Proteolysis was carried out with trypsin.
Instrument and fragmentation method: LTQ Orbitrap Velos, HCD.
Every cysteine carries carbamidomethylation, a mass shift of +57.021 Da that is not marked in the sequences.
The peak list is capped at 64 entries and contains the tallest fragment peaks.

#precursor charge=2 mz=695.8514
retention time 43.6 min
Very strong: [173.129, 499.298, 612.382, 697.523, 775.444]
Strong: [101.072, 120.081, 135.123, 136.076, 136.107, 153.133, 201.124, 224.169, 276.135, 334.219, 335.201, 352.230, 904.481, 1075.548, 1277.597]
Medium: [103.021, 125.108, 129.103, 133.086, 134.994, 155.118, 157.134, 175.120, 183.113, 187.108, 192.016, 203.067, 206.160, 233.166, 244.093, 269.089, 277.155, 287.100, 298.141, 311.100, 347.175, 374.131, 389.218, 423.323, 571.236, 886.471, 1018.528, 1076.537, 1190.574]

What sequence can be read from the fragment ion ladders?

Precursor record: m/z 695.8514 | charge 2+ | neutral mass 1389.688 Da.

Reading the y ions from the C-terminus, with water plus a proton (19.018) as the start:
y1 153.133: +134.115 = K(+6.02)
y2 224.169: +71.036 = A
y3 352.230: +128.061 = Q
y4 499.298: +147.068 = F
y5 612.382: +113.084 = L/I
y6 775.444: +163.062 = Y
y7 904.481: +129.037 = E
y8 1018.528: +114.047 = N
y9 1075.548: +57.020 = G
y10 1190.574: +115.026 = D
y11 1277.597: +87.023 = S
Gap from the last y ion to MH+: 113.10 = L/I

Matched peptide: LSDGNEYLFQAK[Label:13C(6)]. Calculated mass: 1389.687 Da. The ladders do not distinguish L from I.

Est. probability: 0.99
Annotated peaks:
153.133 y1
224.169 y2
352.230 y3
499.298 y4
612.382 y5
775.444 y6
904.481 y7
1018.528 y8
1075.548 y9
1190.574 y10
1277.597 y11
201.124 b2
135.123 y1-H2O
136.107 y1-NH3
206.160 y2-H2O
334.219 y3-H2O
335.201 y3-NH3
886.471 y7-H2O
183.113 b2-H2O
298.141 b3-H2O
173.129 a2
203.067 int SD
244.093 int NE
276.135 int FQ
277.155 int YL
287.100 int DGN
374.131 int SDGN
389.218 int LFQ
101.072 imm. Q
120.081 imm. F
136.076 imm. Y